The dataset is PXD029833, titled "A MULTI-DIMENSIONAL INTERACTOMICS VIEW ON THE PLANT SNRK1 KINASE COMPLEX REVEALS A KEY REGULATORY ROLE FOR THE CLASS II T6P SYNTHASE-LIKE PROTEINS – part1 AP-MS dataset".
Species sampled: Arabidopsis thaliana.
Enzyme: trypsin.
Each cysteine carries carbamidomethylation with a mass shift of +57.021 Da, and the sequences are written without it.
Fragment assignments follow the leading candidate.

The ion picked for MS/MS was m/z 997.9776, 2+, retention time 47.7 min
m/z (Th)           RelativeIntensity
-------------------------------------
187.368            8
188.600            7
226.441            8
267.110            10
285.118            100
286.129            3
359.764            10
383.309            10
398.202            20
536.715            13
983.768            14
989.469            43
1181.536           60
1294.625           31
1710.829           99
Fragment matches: 285.118 is y(2); 398.202 is y(3); 1181.536 is b(9); 1294.625 is b(10); 1710.829 is b(14); 267.110 is y(2)-18; 989.469 is prec-17^2
Matches:
* EFLLYRDEDIMATLHE	0.90
Formula: C89H135N21O29S | Calculated monoisotopic mass: 1993.9455 Da | Error: -2.4 ppm | Matched intensity: 83% | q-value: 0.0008 | Measured neutral mass: 1993.941 Da